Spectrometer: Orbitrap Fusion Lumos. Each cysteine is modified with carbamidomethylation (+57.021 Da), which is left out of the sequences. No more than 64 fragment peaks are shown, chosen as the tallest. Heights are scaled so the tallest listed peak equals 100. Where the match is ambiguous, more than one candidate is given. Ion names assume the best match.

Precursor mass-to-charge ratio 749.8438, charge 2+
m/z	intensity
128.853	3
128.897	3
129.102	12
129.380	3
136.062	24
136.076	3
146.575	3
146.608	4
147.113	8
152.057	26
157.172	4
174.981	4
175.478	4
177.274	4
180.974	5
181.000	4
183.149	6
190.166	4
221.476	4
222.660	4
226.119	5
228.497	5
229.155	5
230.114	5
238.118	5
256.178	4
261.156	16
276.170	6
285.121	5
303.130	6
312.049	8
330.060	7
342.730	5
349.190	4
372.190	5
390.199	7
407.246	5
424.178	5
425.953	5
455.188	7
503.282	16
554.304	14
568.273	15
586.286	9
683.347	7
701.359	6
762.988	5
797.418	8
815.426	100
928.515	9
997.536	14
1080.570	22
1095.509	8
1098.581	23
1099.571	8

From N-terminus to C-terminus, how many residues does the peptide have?
A total of 13 residues.

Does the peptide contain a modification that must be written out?
Yes, report phosphorylation on S5.

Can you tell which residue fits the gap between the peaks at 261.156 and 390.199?
gap=129.043; residue=glutamate (E); residue mass=129.043

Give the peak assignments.
147.113 is y1; 261.156 is y2; 390.199 is y3; 503.282 is y4; 815.426 is y7; 928.515 is y8; 1095.509 is y9; 303.130 is b3; 129.102 is y1-H2O; 372.190 is y3-H2O; 797.418 is y7-H2O; 997.536 is y9-H3PO4; 1098.581 is y10-H3PO4; 285.121 is b3-H2O; 586.286 is b6-H3PO4; 230.114 is int QT; 1099.571 is y10-H3PO4 iso1

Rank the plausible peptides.
SSQTS[+79.9663]LPSQLENK
Probability: 98%
Also possible: none

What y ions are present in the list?
y1, y2, y3, y4, y7, y8 and y9.